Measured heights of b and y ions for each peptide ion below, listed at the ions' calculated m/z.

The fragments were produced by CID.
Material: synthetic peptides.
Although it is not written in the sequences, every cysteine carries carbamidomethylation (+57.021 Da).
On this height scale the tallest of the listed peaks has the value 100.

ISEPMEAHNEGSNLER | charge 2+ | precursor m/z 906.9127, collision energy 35
304.162  1 "y2+", 330.166  1 "b3+", 417.246  1 "y3+", 427.219  1 "b4+", 448.203  1 "b8++",
505.224  1 "b9++", 528.247  2 "y9++", 531.289  2 "y4+", 558.259  1 "b5+", 563.765  2 "y10++",
598.256  1 "b11++", 618.321  2 "y5+", 628.287  3 "y11++", 675.342  15 "y6+", 687.302  2 "b6+",
693.807  1 "y12++", 698.794  1 "b13++", 742.333  100 "y13++", 755.336  1 "b14++", 758.339  3 "b7+",
804.385  8 "y7+", 806.855  7 "y14++", 819.857  1 "b15++", 850.371  11 "y15++", 895.398  6 "b8+",
918.428  20 "y8+", 1009.441  4 "b9+", 1055.486  30 "y9+", 1126.524  26 "y10+", 1138.483  9 "b10+",
1195.505  1 "b11+", 1255.566  9 "y11+", 1282.537  1 "b12+", 1386.607  2 "y12+", 1396.580  1 "b13+",
1483.659  7 "y13+", 1509.664  1 "b14+", 1612.702  1 "y14+", 1638.706  4 "b15+"

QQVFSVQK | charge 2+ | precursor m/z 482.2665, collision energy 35
147.113  3 "y1+", 257.124  6 "b2+", 275.171  6 "y2+", 304.674  1 "y5++", 354.208  5 "y6++",
356.193  2 "b3+", 374.240  10 "y3+", 418.237  1 "y7++", 461.272  100 "y4+", 503.261  1 "b4+",
590.293  1 "b5+", 608.340  78 "y5+", 689.362  1 "b6+", 707.409  29 "y6+", 817.420  1 "b7+",
835.467  1 "y7+"

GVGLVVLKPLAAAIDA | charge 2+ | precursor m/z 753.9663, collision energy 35
214.119  1 "b3+", 318.166  1 "y3+", 327.203  3 "b4+", 389.203  4 "y4+", 426.271  11 "b5+",
432.289  1 "b9++", 435.258  1 "y9++", 460.240  4 "y5+", 524.350  1 "b11++", 525.340  12 "b6+",
531.277  3 "y6+", 541.334  1 "y11++", 559.868  9 "b12++", 595.387  19 "b13++", 638.424  29 "b7+",
647.411  1 "y13++", 651.929  25 "b14++", 709.443  100 "b15++", 725.456  1 "y15++", 741.414  17 "y8+",
766.519  10 "b8+", 863.571  1 "b9+", 869.509  15 "y9+", 976.655  7 "b10+", 982.593  9 "y10+",
1047.693  14 "b11+", 1081.662  11 "y11+", 1118.730  26 "b12+", 1180.730  4 "y12+", 1189.767  15 "b13+",
1293.814  1 "y13+", 1302.851  1 "b14+"

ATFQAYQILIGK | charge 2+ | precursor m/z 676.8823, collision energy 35
204.134  22 "y2+", 317.218  45 "y3+", 320.160  1 "b3+", 430.302  36 "y4+", 448.219  10 "b4+",
453.276  1 "y8++", 517.306  6 "y9++", 519.256  22 "b5+", 543.386  19 "y5+", 590.840  100 "y10++",
641.364  7 "y11++", 671.445  2 "y6+", 682.320  2 "b6+", 810.378  12 "b7+", 834.508  69 "y7+",
905.545  73 "y8+", 923.462  24 "b8+", 1033.604  30 "y9+", 1036.546  56 "b9+", 1149.630  92 "b10+",
1180.672  8 "y10+", 1206.652  7 "b11+"

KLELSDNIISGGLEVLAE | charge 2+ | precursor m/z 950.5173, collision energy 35
332.182  6 "y3+", 371.229  4 "b3+", 431.250  6 "y4+", 484.313  9 "b4+", 557.311  3 "b10++",
560.293  3 "y5+", 571.345  4 "b5+", 585.822  1 "b11++", 614.333  2 "b12++", 670.875  4 "b13++",
673.377  2 "y6+", 686.372  8 "b6+", 730.398  3 "y7+", 735.396  15 "b14++", 784.930  56 "b15++",
787.420  11 "y8+", 800.415  6 "b7+", 841.472  70 "b16++", 874.452  46 "y9+", 876.991  93 "b17++",
913.499  53 "b8+", 987.536  24 "y10+", 1026.583  100 "b9+", 1100.620  3 "y11+", 1113.615  31 "b10+",
1170.636  9 "b11+", 1214.663  4 "y12+", 1227.658  8 "b12+", 1329.690  1 "y13+", 1340.742  18 "b13+",
1416.722  4 "y14+", 1469.785  18 "b14+", 1529.806  3 "y15+", 1568.853  35 "b15+", 1658.848  2 "y16+",
1681.937  5 "b16+", 1752.974  1 "b17+", 1771.932  1 "y17+"

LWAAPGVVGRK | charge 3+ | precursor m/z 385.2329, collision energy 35
147.113  1 "y1+", 152.111  1 "y2++", 180.621  1 "y3++", 230.156  1 "y4++", 279.690  1 "y5++",
300.171  19 "b2+", 303.214  1 "y2+", 308.200  1 "y6++", 356.727  8 "y7++", 360.235  1 "y3+",
371.208  1 "b3+", 392.245  2 "y8++", 427.764  100 "y9++", 442.245  1 "b4+", 459.304  1 "y4+",
504.293  1 "b10++", 520.804  11 "y10++", 539.298  1 "b5+", 558.372  1 "y5+", 596.319  1 "b6+",
615.394  1 "y6+", 695.388  1 "b7+", 712.446  1 "y7+", 783.484  1 "y8+", 794.456  1 "b8+",
854.521  1 "y9+"